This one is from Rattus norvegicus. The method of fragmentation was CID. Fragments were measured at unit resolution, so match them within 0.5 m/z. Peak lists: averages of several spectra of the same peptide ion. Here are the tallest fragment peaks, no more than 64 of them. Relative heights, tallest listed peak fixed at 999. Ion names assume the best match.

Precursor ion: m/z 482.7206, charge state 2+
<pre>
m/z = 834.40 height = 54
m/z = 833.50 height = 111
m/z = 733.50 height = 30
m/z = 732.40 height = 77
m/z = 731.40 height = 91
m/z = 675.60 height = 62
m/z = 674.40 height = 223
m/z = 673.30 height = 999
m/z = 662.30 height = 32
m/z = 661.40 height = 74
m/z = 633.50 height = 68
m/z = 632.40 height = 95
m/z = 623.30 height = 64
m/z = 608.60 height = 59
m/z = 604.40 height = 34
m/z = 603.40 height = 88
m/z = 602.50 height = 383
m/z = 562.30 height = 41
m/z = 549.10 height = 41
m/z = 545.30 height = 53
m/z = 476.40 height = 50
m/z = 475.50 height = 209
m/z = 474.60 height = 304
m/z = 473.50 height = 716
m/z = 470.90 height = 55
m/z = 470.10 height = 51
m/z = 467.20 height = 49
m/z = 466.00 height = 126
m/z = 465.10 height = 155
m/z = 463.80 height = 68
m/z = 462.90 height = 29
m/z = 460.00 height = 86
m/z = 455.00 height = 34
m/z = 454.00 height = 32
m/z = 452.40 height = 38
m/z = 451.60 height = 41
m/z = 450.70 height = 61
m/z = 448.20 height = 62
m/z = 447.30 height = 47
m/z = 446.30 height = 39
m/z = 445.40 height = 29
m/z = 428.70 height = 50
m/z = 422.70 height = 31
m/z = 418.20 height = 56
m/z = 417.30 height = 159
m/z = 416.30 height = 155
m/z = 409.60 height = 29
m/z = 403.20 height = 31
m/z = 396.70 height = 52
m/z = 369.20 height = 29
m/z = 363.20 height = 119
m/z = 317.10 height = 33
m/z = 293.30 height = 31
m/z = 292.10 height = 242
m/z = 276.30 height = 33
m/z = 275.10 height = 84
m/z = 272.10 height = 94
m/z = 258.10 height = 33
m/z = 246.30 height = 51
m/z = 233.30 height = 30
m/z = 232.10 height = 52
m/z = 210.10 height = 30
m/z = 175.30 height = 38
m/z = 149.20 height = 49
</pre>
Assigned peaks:
673.30  y7
473.50  precursor-H2O++
602.50  y6
292.10  b2
674.40  y7 M+1
417.30  y8++
416.30  y4
363.20  b3
833.50  y8
603.40  y6 M+1
275.10  b2-NH3
834.40  y8 M+1
545.30  y5
246.30  y2
175.30  y1
Suggested sequence: MC[Carbamidomethyl]AGEGLAR
Est. probability: 0.99
Other contenders: none in contention
Mods: carbamidomethylation on C2
Formula: C37H65N13O13S2
Monoisotopic mass: 963.4266 Da
Bond coverage: 7 of 8
Order taken from the database: G6-L7